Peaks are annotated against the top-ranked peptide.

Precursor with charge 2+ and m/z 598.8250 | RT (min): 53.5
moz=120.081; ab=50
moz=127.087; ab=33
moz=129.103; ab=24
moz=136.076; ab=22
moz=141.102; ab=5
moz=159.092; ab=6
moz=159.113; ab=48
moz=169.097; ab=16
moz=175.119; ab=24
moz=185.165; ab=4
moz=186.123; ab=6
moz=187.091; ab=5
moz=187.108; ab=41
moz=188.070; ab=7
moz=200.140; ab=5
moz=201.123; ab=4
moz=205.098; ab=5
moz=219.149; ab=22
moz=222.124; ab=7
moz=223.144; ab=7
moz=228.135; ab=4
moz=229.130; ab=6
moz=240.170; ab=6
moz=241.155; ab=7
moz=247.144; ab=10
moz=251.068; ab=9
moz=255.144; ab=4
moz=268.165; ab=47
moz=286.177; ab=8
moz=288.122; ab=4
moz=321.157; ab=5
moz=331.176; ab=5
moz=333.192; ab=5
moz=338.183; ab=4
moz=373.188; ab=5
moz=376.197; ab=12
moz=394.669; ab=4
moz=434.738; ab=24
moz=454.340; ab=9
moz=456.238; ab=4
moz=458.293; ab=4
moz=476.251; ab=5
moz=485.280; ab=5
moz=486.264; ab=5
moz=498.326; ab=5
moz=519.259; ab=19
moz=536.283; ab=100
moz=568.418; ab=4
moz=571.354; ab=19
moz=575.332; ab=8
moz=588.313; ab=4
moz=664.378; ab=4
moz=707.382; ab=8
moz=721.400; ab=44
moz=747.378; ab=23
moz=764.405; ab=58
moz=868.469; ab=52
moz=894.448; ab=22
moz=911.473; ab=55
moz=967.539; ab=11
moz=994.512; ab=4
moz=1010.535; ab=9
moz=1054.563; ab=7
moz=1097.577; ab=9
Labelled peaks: F immonium = 120.081 | Y immonium = 136.076 | a2 = 159.113 | b2-H2O = 169.097 | y1 = 175.119 | b2 = 187.108 | int FG = 205.098 | int VF-CO = 219.149 | int GK[+43.0058] = 229.130 | int VF = 247.144 | b3-H2O = 268.165 | b3 = 286.177 | y2-NH3 = 321.157 | y2 = 338.183 | int FGK[+43.0058] = 376.197 | y7^2+ = 456.238 | y4-NH3 = 519.259 | y4 = 536.283 | y5 = 707.382 | y6-NH3 = 747.378 | y6 = 764.405 | y7-NH3 = 894.448 | y7 = 911.473 | y8 = 1010.535 | y9 = 1097.577
Match: VSVFGK[+43.0058]PTYR
Assignment confidence: fairly confident
Formula: C55H85N15O15 | Theoretical neutral mass: 1195.6350 Da | Bond coverage: 8 of 9 | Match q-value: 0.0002 | Precursor neutral mass: 1195.635 Da | Residues whose order the peaks leave open: P7-T8

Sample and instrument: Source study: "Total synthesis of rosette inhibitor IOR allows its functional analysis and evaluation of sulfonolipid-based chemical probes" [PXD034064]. Proteins were subjected to digestion with trypsin.